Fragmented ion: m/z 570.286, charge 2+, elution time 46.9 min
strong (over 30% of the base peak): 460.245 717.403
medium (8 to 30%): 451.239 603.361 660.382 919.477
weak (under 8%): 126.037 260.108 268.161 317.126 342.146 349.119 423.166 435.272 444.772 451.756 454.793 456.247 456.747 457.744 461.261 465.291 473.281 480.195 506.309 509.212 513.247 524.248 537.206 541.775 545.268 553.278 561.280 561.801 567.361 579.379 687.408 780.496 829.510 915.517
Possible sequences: {"GYW[+15.9949]GGPAFLR": "good"}
Chemical formula: C55H74N14O13 | Backbone bonds with an ion: 7 of 9 | Measured neutral mass: 1138.557 Da | Order not fixed by the main ion series: F8-R10
Assignments:
* 317.126 = int W[+15.9949]GG
* 423.166 = b3
* 435.272 = y3
* 460.245 = y8++
* 506.309 = y4
* 509.212 = a5
* 537.206 = b5
* 541.775 = y9++
* 561.280 = p-H2O++
* 603.361 = y5
* 660.382 = y6
* 717.403 = y7
* 919.477 = y8

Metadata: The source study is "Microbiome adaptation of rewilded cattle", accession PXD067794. Sample organism: Bos taurus. Recorded for this sample: material: feces; setting: rewilded free-ranging herd, forest and coastal foraging; extract: microbial cell protein, in-gel tryptic digest. Digestion of the proteins employed trypsin. The instrument was timsTOF Pro.